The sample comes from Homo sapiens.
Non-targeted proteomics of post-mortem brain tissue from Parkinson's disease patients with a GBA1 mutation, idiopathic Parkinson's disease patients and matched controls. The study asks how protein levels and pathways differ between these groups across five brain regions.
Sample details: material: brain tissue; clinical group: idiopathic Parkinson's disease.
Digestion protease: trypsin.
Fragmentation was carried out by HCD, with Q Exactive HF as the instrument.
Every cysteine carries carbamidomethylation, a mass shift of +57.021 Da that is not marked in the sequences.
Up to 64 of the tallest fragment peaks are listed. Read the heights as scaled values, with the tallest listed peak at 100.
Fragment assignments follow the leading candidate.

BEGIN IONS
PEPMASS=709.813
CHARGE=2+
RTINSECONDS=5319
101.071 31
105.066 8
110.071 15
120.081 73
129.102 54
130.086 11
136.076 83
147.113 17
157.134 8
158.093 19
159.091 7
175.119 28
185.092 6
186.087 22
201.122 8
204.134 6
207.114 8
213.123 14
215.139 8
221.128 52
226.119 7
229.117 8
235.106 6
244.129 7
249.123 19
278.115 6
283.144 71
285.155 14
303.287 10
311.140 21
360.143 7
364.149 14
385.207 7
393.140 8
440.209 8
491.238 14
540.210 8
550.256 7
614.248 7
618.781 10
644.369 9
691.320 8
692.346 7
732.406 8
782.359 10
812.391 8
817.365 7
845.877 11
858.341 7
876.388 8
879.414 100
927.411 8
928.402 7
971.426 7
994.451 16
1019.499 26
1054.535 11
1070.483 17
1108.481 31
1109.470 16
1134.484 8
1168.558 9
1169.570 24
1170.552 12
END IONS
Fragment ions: {"y1+ +R": 175.119, "y4+ +AMN": 491.238, "y7+ +AGY": 782.359, "y8+ +P": 879.414, "y8++": 440.209, "y9+ +D": 994.451, "y10+ +N": 1108.481, "b2+ +FY": 311.140, "b4+ +ND": 540.210, "y1-NH3+": 158.093, "a2+": 283.144, "internal YA-CO": 207.114, "internal PAG": 226.119, "internal YA": 235.106, "internal YN": 278.115, "internal YND": 393.140, "imm F": 120.081, "imm Y": 136.076}
Best match: FYNDPAGYAMNR (99%)
Modifications: none
Calculated monoisotopic mass: 1417.6085 Da
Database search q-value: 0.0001
Protein's organism: Homo sapiens
Measured neutral mass: 1417.611 Da
Order taken from the database: F1-Y2, A6-Y8, A9-N11